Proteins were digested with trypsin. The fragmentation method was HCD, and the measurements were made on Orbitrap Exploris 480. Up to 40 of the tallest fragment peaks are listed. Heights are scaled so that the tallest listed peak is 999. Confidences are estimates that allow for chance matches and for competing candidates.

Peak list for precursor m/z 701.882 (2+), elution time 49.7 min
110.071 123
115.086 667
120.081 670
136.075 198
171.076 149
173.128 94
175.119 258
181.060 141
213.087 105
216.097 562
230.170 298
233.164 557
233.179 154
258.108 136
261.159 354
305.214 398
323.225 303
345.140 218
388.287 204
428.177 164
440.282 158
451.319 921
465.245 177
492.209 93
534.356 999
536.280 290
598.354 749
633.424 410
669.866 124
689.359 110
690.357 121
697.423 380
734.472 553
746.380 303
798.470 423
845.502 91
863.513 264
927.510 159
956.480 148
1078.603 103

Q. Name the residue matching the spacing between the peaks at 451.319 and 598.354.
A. That is a gap of 147.035, so it matches methionine (M) with oxidation (residue mass 147.035).

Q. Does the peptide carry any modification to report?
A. Yes. Present: oxidation on M8 and a TMTpro tag on K9.

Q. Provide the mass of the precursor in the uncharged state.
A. The value is 1401.749 Da, the product of (m/z − 1.00728) and 2.

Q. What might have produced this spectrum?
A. LFSQETVM[Oxidation]K[TMTpro]
P(correct): 0.99
Could also be: none

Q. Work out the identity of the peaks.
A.
120.08: immonium F
233.16: a2+
261.16: b2+
305.21: cleaved tag
345.14: internal SQE
451.32: y1+
492.21: internal FSQE
534.36: y2-CH4SO+
598.35: y2+
633.42: y3-CH4SO+
697.42: y3+
734.47: y4-CH4SO+
798.47: y4+
863.51: y5-CH4SO+
927.51: y5+
1078.60: y7-CH4SO+

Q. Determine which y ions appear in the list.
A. y1, y2, y3, y4 and y5.

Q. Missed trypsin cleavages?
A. Zero missed sites.